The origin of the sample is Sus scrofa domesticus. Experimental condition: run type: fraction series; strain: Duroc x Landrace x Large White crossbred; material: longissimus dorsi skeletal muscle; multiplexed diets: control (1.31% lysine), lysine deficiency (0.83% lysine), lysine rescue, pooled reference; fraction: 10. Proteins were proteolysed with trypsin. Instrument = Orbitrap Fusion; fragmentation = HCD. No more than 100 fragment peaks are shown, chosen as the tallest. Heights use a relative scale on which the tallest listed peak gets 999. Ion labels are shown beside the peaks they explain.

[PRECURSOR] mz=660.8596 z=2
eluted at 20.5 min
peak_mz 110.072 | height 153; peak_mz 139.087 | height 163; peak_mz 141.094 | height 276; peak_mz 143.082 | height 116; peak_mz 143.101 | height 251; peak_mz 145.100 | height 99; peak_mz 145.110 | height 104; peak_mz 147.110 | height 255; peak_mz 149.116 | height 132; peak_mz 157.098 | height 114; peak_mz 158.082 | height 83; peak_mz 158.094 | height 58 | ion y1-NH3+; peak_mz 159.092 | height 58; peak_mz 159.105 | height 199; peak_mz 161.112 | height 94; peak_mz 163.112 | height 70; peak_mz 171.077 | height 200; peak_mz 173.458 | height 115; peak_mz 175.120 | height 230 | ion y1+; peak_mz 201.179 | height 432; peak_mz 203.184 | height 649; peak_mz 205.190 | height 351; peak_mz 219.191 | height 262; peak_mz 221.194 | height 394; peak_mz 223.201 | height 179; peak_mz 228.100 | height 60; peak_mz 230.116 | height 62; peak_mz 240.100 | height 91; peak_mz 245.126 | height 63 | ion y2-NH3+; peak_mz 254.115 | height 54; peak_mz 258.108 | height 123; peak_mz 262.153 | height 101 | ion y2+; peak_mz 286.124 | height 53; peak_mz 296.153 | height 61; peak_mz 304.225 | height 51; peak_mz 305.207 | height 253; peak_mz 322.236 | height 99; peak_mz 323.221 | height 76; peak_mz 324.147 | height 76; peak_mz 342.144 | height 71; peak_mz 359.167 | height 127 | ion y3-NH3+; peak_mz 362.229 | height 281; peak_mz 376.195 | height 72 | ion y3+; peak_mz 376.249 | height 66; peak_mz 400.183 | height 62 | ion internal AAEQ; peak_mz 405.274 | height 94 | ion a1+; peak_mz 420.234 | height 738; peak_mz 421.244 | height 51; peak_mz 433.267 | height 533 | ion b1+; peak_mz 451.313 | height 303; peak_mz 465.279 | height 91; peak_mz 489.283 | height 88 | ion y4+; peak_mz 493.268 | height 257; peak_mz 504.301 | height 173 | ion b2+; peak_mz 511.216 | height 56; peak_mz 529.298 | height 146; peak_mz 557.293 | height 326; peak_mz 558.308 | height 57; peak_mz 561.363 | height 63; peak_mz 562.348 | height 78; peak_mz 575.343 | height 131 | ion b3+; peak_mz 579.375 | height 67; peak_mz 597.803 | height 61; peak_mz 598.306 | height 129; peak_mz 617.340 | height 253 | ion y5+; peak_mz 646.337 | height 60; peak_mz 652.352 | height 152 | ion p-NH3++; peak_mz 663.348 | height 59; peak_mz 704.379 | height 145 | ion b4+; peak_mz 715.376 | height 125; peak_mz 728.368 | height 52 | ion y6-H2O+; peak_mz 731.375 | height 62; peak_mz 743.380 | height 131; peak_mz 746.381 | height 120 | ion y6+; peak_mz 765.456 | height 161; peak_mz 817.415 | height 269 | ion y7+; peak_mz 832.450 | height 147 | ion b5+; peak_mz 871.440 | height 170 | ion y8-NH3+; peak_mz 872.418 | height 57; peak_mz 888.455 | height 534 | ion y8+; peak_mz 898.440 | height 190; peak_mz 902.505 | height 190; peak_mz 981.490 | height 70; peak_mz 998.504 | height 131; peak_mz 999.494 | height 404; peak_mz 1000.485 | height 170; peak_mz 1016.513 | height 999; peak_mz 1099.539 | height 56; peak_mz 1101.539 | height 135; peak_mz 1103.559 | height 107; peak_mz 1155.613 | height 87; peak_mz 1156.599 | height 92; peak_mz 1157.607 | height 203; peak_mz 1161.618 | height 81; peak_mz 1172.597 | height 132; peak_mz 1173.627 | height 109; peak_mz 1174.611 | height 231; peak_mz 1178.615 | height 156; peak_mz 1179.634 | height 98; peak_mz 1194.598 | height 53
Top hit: (+304.21)-QAAEQLNSR, very strong
Modifications: an iTRAQ 8-plex tag on the N-terminus | Error: -4.1 ppm | Explained intensity: 22% | Stretches of unproven order: none